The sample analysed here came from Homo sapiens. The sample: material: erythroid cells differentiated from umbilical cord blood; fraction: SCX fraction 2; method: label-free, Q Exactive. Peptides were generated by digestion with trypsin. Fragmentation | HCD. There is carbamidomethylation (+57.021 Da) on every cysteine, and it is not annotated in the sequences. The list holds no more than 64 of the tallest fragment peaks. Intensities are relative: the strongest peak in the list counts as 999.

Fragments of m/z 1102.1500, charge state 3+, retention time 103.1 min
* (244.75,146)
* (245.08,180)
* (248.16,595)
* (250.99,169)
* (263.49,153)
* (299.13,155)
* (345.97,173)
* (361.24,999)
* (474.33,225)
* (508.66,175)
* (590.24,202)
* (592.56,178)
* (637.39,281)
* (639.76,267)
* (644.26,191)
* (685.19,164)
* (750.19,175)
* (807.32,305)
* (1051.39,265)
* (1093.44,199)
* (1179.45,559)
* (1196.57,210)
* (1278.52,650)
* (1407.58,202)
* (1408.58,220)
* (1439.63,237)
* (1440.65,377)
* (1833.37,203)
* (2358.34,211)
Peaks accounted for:
mz,ion
248.16,y2 +TK
361.24,y3 +L
474.33,y4 +I
637.39,y5 +Y
1439.63,y12
644.26,b5
807.32,b6 +Y
1051.39,b8 +DE
1179.45,b9 +Q
1278.52,b10 +V
639.76,b10^2+
1407.58,b11 +E
245.08,internal DE
1408.58,b11 isotope
1440.65,y12 isotope
Suggested sequence: RQDEDYDEQVEESLQDEDDNDVYILTK as its M+1 isotope
Probability correct: 0.70
Runners-up: RQDEDYDEQVEESLQDEDDN[+0.9840]DVYILTK 0.20
Organism: Homo sapiens | Precursor neutral mass: 3303.428 Da (M+1 peak)